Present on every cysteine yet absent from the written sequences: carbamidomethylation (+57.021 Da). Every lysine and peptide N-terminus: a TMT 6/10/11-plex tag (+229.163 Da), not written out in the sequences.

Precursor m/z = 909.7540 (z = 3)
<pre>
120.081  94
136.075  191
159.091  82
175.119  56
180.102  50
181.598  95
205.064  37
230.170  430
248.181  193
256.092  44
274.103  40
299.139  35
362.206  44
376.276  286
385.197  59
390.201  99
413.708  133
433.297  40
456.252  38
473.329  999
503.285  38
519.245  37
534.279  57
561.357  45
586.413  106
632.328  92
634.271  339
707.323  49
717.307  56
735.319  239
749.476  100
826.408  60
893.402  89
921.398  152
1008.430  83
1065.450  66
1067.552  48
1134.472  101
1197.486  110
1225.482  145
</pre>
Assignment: CEDTWSGCIM(ox)GDTGYYLPK
ID confidence: 0.99
Mods: oxidation on M10; Theoretical neutral mass: 2726.2432 Da; Share of listed intensity explained: 76%; Cleavages seen: 12 of 18; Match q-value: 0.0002; Measured neutral mass: 2726.240 Da; Order not fixed by the main ion series: I9-Y15
Peak assignments: 473.329 y2, 230.170 cleaved tag, 634.271 b3, 376.276 y1, 735.319 b4, 136.075 immonium Y, 921.398 b5, 1225.482 b8, 1197.486 a8, 586.413 y3, 749.476 y4, 390.201 b1, 893.402 a5, 1008.430 b6, 159.091 immonium W, 1065.450 b7, 717.307 b4-H2O, 707.323 a4, 256.092 int. GDT-H2O, 362.206 a1, 274.103 int. GDT, 205.064 int. M(ox)G, 519.245 b2

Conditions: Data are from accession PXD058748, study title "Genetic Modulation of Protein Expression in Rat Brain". The sample comes from Rattus norvegicus. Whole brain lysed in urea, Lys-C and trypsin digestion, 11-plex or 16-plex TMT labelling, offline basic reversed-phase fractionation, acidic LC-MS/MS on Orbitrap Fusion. Conditions of this sample: material: whole brain. Digestion of the proteins employed trypsin. Precursors were fragmented using HCD; instrument: Orbitrap Fusion.